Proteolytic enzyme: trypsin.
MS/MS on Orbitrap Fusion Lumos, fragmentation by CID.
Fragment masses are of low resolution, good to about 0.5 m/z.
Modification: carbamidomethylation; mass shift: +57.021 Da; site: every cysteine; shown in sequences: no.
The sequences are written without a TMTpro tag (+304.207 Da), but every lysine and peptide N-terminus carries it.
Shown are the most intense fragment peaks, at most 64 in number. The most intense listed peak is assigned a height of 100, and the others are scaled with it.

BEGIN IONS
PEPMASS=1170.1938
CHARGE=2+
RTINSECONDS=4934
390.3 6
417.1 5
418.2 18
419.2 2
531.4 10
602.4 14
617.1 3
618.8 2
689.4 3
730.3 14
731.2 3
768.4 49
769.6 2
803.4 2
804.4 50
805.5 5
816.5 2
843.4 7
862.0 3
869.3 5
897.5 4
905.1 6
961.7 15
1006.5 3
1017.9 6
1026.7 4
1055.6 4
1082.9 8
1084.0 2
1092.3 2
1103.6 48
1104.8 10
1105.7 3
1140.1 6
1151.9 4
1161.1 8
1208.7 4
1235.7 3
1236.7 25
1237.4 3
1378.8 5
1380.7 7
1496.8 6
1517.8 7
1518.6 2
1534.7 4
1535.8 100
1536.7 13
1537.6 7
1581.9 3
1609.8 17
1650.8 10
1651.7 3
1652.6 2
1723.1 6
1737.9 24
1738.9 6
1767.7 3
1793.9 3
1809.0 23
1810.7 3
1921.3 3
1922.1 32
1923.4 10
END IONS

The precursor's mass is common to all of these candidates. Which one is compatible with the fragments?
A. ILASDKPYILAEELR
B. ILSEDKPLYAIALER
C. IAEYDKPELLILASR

A, that is, ILASDKPYILAEELR.

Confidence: very strong
Fragment ions: 1535.8 is y10, 804.4 is b5, 768.4 is y10^2, 1103.6 is y9, 1922.1 is y14, 1236.7 is b6, 1737.9 is y12, 1809.0 is y13, 418.2 is b1, 1609.8 is b9, 961.7 is y14^2, 730.3 is y6, 602.4 is b3, 1536.7 is y10+i, 531.4 is b2, 1650.8 is y11, 1161.1 is parent-18^2, 1517.8 is y10-18, 843.4 is y7, 1723.1 is b10, 905.1 is y13^2, 1496.8 is b8, 390.3 is a1, 1738.9 is y12+i, 417.1 is y3, 805.5 is b5+i, 1208.7 is a6, 897.5 is b11^2, 617.1 is y5, 1651.7 is y11+i, 1793.9 is b11, 731.2 is y6+i, 1006.5 is y8, 689.4 is b4, 1581.9 is a9, 1518.6 is y10-18+i, 419.2 is b1+i